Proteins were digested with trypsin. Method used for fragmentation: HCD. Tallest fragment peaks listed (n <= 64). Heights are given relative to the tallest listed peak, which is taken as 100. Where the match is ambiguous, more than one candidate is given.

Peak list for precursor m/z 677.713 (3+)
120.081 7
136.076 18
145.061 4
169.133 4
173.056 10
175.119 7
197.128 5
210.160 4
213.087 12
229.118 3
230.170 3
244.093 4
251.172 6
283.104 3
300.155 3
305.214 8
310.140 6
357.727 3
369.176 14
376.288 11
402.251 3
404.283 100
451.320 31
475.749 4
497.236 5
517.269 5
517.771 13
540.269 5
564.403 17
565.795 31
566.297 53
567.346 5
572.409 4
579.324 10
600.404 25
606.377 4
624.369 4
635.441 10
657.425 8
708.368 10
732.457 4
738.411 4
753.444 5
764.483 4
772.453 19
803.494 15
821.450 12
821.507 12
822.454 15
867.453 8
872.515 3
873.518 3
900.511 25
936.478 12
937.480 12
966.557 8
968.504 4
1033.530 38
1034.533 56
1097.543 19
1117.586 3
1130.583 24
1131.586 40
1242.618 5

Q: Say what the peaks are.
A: Y immonium at 136.08, int EIG at 300.16, whole tag at 305.21, a1 at 376.29, y5-H2O++ at 402.25, b1 at 404.28, y1 at 451.32, y2 at 564.40, b2 at 567.35, b3 at 624.37, y3 at 635.44, b4 at 738.41, y4 at 764.48, y5-H2O at 803.49, y5 at 821.51, b5 at 867.45, b6 at 968.50, b7 at 1097.54

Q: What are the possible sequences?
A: [TMTpro]-VYGNETEIGEALK[TMTpro]
Confidence: 99%

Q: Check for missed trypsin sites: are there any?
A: There are none.